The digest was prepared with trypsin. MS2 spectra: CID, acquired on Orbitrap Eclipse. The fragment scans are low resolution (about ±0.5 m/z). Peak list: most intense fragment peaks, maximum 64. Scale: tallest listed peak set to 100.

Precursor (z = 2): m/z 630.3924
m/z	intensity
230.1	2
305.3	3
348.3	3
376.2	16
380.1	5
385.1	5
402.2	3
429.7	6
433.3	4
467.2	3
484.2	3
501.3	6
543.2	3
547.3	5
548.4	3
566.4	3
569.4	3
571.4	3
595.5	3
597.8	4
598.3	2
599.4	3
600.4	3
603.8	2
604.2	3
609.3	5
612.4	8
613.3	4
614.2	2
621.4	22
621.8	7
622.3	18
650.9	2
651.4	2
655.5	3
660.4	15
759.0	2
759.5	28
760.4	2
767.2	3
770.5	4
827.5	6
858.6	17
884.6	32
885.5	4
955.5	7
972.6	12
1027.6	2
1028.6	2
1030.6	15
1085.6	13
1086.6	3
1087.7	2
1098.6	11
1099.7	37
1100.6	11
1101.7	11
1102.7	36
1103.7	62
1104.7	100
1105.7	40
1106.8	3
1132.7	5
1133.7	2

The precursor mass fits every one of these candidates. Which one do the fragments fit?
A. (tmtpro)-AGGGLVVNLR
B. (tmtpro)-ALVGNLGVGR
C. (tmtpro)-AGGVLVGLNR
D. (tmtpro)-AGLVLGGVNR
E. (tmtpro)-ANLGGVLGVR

Select A ((tmtpro)-AGGGLVVNLR). The matched b and y ions number 14 for A, 6 for B, 8 for C, 5 for D and 8 for E.

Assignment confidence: firm, 99%
Peak annotations: 884.6 = y9; 759.5 = b6; 621.4 = precursor-H2O++; 858.6 = b7; 376.2 = b1; 660.4 = b5; 1085.6 = b9; 972.6 = b8; 955.5 = b8-NH3; 501.3 = y4; 827.5 = y8; 547.3 = b4; 885.5 = y9 13C; 433.3 = b2; 770.5 = y7; 348.3 = a1; 402.2 = y3; 1086.6 = b9 13C; 484.2 = y4-NH3; 600.4 = y5; 760.4 = b6 13C